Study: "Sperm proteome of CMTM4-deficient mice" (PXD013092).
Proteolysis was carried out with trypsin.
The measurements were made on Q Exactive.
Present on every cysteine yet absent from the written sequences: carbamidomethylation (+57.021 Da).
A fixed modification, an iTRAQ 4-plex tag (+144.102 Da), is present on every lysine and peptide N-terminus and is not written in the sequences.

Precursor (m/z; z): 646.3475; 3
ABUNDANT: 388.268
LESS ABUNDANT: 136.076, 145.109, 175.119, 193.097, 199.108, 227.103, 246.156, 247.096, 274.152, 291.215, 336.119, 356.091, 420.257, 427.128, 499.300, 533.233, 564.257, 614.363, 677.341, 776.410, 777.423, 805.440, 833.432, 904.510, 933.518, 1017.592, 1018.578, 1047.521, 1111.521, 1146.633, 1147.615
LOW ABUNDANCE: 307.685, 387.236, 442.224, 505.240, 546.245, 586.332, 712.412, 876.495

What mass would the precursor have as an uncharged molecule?
Computed: 1936.021 Da. Method: (m/z − 1.00728) × 3.

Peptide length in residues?
Residues: 15.

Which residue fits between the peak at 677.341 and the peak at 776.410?
The spacing of 99.069 matches valine (V), whose residue mass is 99.068.

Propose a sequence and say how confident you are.
GM[Oxidation]NTLVGYDLVPEPK, 99%

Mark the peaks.
immonium Y (136.076) | intact tag (145.109) | PE-CO internal (199.108) | PE internal (227.103) | y1 (291.215) | y4^2+ (307.685) | GYD internal (336.119) | y2 (388.268) | y3-H2O (499.300) | b4-H2O (546.245) | b4 (564.257) | y4 (614.363) | b5 (677.341) | b6-CH4SO (712.412) | b6 (776.410) | a7 (805.440) | b7 (833.432) | b9-CH4SO (1047.521) | b9 (1111.521)